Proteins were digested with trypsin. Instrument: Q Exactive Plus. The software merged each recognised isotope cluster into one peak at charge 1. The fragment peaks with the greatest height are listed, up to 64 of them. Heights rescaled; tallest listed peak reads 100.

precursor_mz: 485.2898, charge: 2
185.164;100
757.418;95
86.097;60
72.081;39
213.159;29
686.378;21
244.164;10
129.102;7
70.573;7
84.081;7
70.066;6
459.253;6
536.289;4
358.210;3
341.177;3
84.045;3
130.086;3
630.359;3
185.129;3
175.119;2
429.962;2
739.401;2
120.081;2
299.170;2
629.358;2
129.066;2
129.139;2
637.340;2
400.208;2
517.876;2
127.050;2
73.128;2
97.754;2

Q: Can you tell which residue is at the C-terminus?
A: That is lysine (K).

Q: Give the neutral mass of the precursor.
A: Result 968.565 Da; calc: (m/z − 1.00728) × 2.

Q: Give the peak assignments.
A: 244.164 [y2+ +PK], 358.210 [y3+ +N], 459.253 [y4+ +T], 629.358 [y6+ +GI], 686.378 [y7+ +G], 757.418 [y8+ +A], 213.159 [b2+ +VI], 129.102 [y1-H2O+], 130.086 [y1-NH3+], 341.177 [y3-NH3+], 739.401 [y8-H2O+], 185.164 [a2+], 129.066 [AG internal], 185.129 [IA internal], 299.170 [IAGG internal], 70.066 [immonium P], 72.081 [immonium V], 84.081 [immonium K-NH3], 86.097 [immonium L/I]

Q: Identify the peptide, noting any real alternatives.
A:
- VIAGGITNPK - 99%

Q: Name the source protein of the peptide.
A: TonB-dependent receptor (BKM63_23200, A0A1J7CJE6), residues 61 to 70; number of other genes with the same peptide: 1.